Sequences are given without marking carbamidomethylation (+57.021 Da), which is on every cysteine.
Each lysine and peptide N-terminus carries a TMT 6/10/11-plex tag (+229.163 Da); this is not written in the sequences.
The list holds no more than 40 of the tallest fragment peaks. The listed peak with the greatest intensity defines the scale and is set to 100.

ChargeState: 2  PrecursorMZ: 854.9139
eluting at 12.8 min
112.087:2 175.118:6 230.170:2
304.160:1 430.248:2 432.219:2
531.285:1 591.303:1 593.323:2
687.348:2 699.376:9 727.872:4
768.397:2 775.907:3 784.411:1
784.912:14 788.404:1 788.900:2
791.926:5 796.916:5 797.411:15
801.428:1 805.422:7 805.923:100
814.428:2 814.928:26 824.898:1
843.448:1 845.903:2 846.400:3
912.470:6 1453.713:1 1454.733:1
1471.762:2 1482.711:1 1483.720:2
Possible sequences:
  AEQERS(ph)PAVQER (99%)
Formula: C64[13C]4H115N21[15N]O27P; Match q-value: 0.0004; Species: Danio rerio
Explained peaks:
112.087 → Imm-R-NH3
175.118 → y1+
230.170 → intact tag
304.160 → y2+
430.248 → b2+
432.219 → y3+
531.285 → y4+
591.303 → y10-H3PO4++
687.348 → b4+
699.376 → y6+
768.397 → y7-H3PO4+
805.923 → precursor-H3PO4++
843.448 → b5+
845.903 → precursor-H2O++
846.400 → precursor-NH3++
912.470 → b6-H3PO4+

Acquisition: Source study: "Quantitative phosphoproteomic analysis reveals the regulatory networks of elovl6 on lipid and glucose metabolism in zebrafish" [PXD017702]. Sample organism: Danio rerio. Recorded for this sample: material: liver; extract: IMAC phosphopeptide enrichment; tmt mix: wild type and elovl6 knockout livers. Proteins were cut into peptides with trypsin. Spectra were acquired by HCD fragmentation; the instrument was Q Exactive Plus.